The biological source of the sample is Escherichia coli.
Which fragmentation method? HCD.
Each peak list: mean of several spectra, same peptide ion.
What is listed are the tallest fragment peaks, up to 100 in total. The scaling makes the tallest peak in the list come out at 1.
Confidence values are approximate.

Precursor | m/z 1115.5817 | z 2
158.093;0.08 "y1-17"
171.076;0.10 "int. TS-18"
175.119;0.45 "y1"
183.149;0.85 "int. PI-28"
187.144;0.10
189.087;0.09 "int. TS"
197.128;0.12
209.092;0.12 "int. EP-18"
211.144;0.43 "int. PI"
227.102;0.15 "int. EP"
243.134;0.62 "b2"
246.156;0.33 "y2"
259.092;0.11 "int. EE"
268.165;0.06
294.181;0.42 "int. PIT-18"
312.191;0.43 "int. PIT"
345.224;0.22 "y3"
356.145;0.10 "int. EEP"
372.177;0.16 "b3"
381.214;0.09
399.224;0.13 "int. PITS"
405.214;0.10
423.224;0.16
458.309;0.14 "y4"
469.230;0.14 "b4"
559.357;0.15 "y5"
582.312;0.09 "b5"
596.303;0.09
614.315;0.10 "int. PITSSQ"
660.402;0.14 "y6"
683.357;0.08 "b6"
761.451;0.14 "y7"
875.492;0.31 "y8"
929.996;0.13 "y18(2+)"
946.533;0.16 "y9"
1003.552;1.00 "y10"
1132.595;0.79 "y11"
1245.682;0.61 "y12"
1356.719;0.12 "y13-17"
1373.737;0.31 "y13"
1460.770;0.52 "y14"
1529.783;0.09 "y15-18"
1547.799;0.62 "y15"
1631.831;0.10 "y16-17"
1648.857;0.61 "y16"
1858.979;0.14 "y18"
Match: LEEPITSSQLEGANTTTLVAR
Confidence: firm
PTMs: none
Share of listed intensity explained: 94%
Order taken from the database: L1-E2